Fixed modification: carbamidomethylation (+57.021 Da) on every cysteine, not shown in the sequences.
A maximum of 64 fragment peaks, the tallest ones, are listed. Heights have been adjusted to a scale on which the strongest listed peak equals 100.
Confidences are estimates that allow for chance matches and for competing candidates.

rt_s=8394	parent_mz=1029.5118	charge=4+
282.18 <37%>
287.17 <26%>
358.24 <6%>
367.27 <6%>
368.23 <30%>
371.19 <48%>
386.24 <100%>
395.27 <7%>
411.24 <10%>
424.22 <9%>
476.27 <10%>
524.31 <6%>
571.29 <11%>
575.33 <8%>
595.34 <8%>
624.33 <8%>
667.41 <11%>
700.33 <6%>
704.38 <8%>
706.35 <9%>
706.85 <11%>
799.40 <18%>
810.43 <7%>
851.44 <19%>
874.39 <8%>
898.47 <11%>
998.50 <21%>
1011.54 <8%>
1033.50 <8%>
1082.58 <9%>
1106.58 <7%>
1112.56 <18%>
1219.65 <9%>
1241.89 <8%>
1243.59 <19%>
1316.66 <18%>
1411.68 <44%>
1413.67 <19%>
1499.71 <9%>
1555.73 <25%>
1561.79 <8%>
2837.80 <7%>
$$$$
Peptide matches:
1) IEQIGTPQELYNEPANKFVAGFIGSPAMNFFEVTVEK (confidence 0.90)
Modified residues: none
Molecular formula: C189H284N44O57S
Monoisotopic mass: 4114.0398 Da
Cleavages seen: 10 of 36
Protein: Sn-glycerol-3-phosphate ABC transporter ATP-binding protein UgpC (ugpC, A0AAX1K3J9)
Taxon: Streptococcus mutans
Order not shown by the fragments: I1-Q3, I4-I23, G24-S25, P26-A27, T34-K37
Identified fragments: b3 (371.19), PANK internal (411.24), y4 (476.27), y5 (575.33), b6-H2O (624.33), y6 (704.38), y12 2+ (706.35), y12 2+ M+1 (706.85), y7 (851.44), y8 (998.50), y9 (1112.56), y10 (1243.59), y12 (1411.68), y26-NH3 2+ (1413.67), y14 (1555.73)

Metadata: Sample from Streptococcus mutans serotype C. Sample details: material: cytoplasmic membrane; medium: Terleckyj defined medium; genotype: srtA deletion. The proteins were cleaved with trypsin. The instrument was Q Exactive HF.